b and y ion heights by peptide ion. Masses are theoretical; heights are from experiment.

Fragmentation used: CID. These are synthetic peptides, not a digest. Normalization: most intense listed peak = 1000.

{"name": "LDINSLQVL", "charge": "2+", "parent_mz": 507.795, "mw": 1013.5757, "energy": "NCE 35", "ms2": [[229.118, 16, "b2"], [231.170, 361, "y2"], [342.202, 180, "b3"], [359.229, 738, "y3"], [456.245, 475, "b4"], [472.313, 328, "y4"], [543.277, 262, "b5"], [559.345, 180, "y5"], [656.361, 1000, "b6"], [673.388, 131, "y6"], [784.420, 721, "b7"], [786.472, 33, "y7"], [883.488, 787, "b8"], [901.499, 49, "y8"]]}

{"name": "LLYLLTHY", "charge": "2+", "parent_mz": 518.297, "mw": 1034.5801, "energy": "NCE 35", "ms2": [[182.081, 50, "y1"], [227.175, 290, "b2"], [319.140, 60, "y2"], [390.239, 150, "b3"], [405.213, 110, "y6^2+"], [420.188, 170, "y3"], [427.760, 70, "b7^2+"], [461.755, 20, "y7^2+"], [503.323, 150, "b4"], [533.272, 260, "y4"], [616.407, 110, "b5"], [646.356, 220, "y5"], [717.455, 30, "b6"], [809.419, 1000, "y6"], [854.513, 150, "b7"], [922.503, 30, "y7"]]}

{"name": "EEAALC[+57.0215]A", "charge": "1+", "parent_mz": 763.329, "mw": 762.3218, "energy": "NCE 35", "ms2": [[250.086, 150, "y2"], [259.092, 10, "b2"], [330.130, 90, "b3"], [363.170, 240, "y3"], [401.167, 90, "b4"], [434.207, 100, "y4"], [505.244, 180, "y5"], [514.251, 860, "b5"], [674.281, 1000, "b6"]]}

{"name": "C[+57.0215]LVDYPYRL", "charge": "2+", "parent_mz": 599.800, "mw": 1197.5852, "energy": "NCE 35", "ms2": [[274.122, 460, "b2"], [288.203, 60, "y2"], [356.195, 50, "y5^2+"], [373.190, 630, "b3"], [413.708, 10, "y6^2+"], [451.266, 80, "y3"], [463.243, 30, "y7^2+"], [488.217, 330, "b4"], [519.785, 80, "y8^2+"], [534.253, 620, "b8^2+"], [548.319, 950, "y4"], [651.281, 280, "b5"], [711.382, 570, "y5"], [748.333, 20, "b6"], [826.409, 1000, "y6"], [911.397, 40, "b7"], [925.478, 930, "y7"], [1038.562, 20, "y8"], [1067.498, 20, "b8"]]}

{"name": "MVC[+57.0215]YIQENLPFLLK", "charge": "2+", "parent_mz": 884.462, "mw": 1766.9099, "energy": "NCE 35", "ms2": [[260.197, 30, "y2"], [373.281, 60, "y3"], [391.147, 100, "b3"], [520.349, 20, "y4"], [554.210, 90, "b4"], [617.402, 1000, "y5"], [667.294, 220, "b5"], [730.486, 140, "y6"], [769.408, 220, "y12^2+"], [795.353, 110, "b6"], [818.942, 20, "y13^2+"], [844.529, 210, "y7"], [924.395, 100, "b7"], [973.572, 260, "y8"], [1038.438, 80, "b8"], [1101.630, 480, "y9"], [1151.522, 600, "b9"], [1214.714, 180, "y10"], [1248.575, 20, "b10"], [1377.778, 130, "y11"], [1395.644, 40, "b11"], [1508.728, 140, "b12"], [1537.808, 30, "y12"], [1621.812, 170, "b13"]]}

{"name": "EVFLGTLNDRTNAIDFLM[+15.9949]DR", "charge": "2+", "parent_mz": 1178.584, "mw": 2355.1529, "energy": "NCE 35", "ms2": [[684.340, 154, "y11^2+"], [697.334, 692, "y5"], [989.494, 77, "b9"], [1367.674, 77, "y11"], [1659.834, 1000, "b15"]]}

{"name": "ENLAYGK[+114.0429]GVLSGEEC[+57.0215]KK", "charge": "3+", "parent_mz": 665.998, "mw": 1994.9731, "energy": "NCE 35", "ms2": [[244.093, 80, "b2"], [275.208, 20, "y2"], [357.177, 60, "b3"], [375.676, 100, "y6^2+"], [419.192, 90, "y7^2+"], [428.214, 30, "b4"], [435.238, 30, "y3"], [474.233, 10, "b8^2+"], [475.734, 90, "y8^2+"], [523.767, 40, "b9^2+"], [525.268, 30, "y9^2+"], [553.779, 170, "y10^2+"], [564.281, 30, "y4"], [580.309, 30, "b10^2+"], [591.277, 50, "b5"], [648.299, 360, "b6"], [652.336, 10, "b12^2+"], [674.848, 50, "y11^2+"], [693.324, 30, "y5"], [703.359, 600, "y12^2+"], [716.857, 20, "b13^2+"], [750.345, 70, "y6"], [784.891, 1000, "y13^2+"], [820.409, 330, "y14^2+"], [837.377, 100, "y7"], [876.951, 120, "y15^2+"], [890.437, 30, "b7"], [925.441, 40, "b16^2+"], [933.973, 20, "y16^2+"], [950.461, 40, "y8"]]}

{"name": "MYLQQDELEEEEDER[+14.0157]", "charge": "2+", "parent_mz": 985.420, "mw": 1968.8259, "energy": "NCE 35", "ms2": [[295.111, 80, "b2"], [318.177, 200, "y2"], [408.195, 150, "b3"], [433.204, 130, "y3"], [536.254, 150, "b4"], [562.247, 230, "y4"], [596.254, 20, "y9^2+"], [653.768, 10, "y10^2+"], [664.312, 160, "b5"], [691.289, 480, "y5"], [717.797, 40, "y11^2+"], [779.339, 170, "b6"], [781.826, 360, "y12^2+"], [820.332, 900, "y6"], [838.368, 930, "y13^2+"], [908.382, 200, "b7"], [919.900, 160, "y14^2+"], [949.375, 1000, "y7"], [1021.466, 240, "b8"], [1062.459, 720, "y8"], [1150.509, 310, "b9"], [1191.501, 410, "y9"], [1279.551, 200, "b10"], [1306.528, 890, "y10"], [1408.594, 140, "b11"], [1434.587, 700, "y11"], [1537.636, 110, "b12"], [1562.645, 210, "y12"], [1652.663, 120, "b13"], [1675.729, 70, "y13"], [1781.706, 40, "b14"]]}